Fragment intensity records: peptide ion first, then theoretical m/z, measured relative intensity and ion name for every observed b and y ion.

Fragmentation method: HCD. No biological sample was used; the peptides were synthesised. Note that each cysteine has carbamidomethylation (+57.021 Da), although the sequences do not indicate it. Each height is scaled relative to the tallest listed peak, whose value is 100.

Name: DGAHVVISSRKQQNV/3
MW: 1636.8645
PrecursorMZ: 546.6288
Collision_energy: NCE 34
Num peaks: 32
118.09 24 y1
173.06 51 b2
232.13 26 y2
240.61 1 b5^2+
244.09 13 b3
290.15 7 b6^2+
346.69 4 b7^2+
360.19 6 y3
381.15 100 b4
390.21 5 b8^2+
430.24 3 y7^2+
473.76 11 y8^2+
480.22 68 b5
511.77 10 b10^2+
530.30 29 y9^2+
575.82 9 b11^2+
579.29 60 b6
579.83 55 y10^2+
616.34 3 y5
629.37 48 y11^2+
639.85 24 b12^2+
692.37 11 b7
697.90 21 y12^2+
703.88 26 b13^2+
733.42 3 y13^2+
760.90 8 b14^2+
772.44 2 y6
779.40 3 b8
859.47 3 y7
946.51 10 y8
1059.59 8 y9
1158.66 2 y10

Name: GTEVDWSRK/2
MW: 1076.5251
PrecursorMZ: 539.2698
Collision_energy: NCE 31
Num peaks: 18
147.11 4 y1
159.08 20 b2
288.12 27 b3
288.67 3 y4^2+
303.21 4 y2
346.18 5 y5^2+
387.19 4 b4
390.25 15 y3
395.71 17 y6^2+
460.24 22 y7^2+
466.22 1 b8^2+
502.21 4 b5
510.76 12 y8^2+
576.33 53 y4
691.35 100 y5
790.42 61 y6
919.46 33 y7
931.43 4 b8

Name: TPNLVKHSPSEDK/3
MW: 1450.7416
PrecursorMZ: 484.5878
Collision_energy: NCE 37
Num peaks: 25
147.11 46 y1
199.11 32 b2
262.14 72 y2
288.14 21 y5^2+
313.15 10 b3
327.20 16 b6^2+
331.65 2 y6^2+
391.18 26 y3
400.18 24 y7^2+
426.23 13 b4
464.23 13 y8^2+
478.21 33 y4
513.76 12 y9^2+
525.30 5 b5
531.29 3 b10^2+
570.31 14 y10^2+
575.27 100 y5
627.33 34 y11^2+
662.30 67 y6
675.85 13 y12^2+
799.36 42 y7
877.49 2 b8
927.45 22 y8
1026.52 10 y9
1139.61 1 y10

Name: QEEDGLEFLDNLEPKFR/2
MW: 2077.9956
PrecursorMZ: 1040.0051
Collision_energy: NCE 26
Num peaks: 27
175.12 11 y1
322.19 10 y2
387.15 9 b3
450.28 2 y3
502.18 10 b4
547.34 100 y4
639.85 3 y10^2+
672.28 9 b6
676.38 22 y5
704.37 3 y11^2+
789.42 34 y13^2+
801.33 12 b7
846.93 13 y14^2+
903.50 41 y7
911.45 21 y15^2+
948.39 7 b8
975.98 5 y16^2+
1018.53 37 y8
1061.48 2 b9
1131.62 30 y9
1176.51 10 b10
1278.68 36 y10
1403.63 2 b12
1407.73 19 y11
1520.81 3 y12
1532.68 7 b13
1577.83 7 y13